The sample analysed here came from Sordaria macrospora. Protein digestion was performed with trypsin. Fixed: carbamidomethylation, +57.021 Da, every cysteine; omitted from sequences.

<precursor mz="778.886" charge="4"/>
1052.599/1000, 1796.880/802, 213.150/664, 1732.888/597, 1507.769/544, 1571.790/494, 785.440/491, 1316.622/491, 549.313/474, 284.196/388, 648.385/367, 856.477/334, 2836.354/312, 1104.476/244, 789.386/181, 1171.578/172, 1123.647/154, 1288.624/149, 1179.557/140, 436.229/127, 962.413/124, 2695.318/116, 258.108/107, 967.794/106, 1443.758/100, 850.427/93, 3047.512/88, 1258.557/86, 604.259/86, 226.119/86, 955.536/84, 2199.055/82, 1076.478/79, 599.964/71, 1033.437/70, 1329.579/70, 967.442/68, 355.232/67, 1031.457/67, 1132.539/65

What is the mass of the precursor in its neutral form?
3111.515 Da, where the mass equals 4 times (m/z − 1.00728).

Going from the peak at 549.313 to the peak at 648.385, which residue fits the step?
The two peaks differ by 99.072; this matches valine (V), residue mass 99.068.

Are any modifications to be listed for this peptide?
Yes, list oxidation on M19 and oxidation on M21.

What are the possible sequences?
VLAADATAHANSGHPGAPM(+15.99)GM(+15.99)APVAHVLFNR
Assignment confidence: confident

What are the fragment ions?
y9: 1052.599
y17: 1796.880
y17-CH4SO: 1732.888
y14: 1571.790
y6: 785.440
b14: 1316.622
y4: 549.313
b3: 284.196
y5: 648.385
y7: 856.477
y29-CH4SO: 2836.354
y10: 1123.647
b13: 1179.557
y3: 436.229
internal-AAD: 258.108
b9: 850.427
internal-PGA: 226.119
y8: 955.536
y29^3: 967.442
b4: 355.232

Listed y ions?
y3, y4, y5, y6, y7, y8, y9, y10, y14, y17 and y29.

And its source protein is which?
Transketolase (SMACR_04018, A0A8S8ZPE7), residues 17 to 47.

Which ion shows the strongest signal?
The annotation at m/z 1052.599 is y9, which stands for the last 9 residues (PVAHVLFNR), charge 1+.

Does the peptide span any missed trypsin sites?
There are none.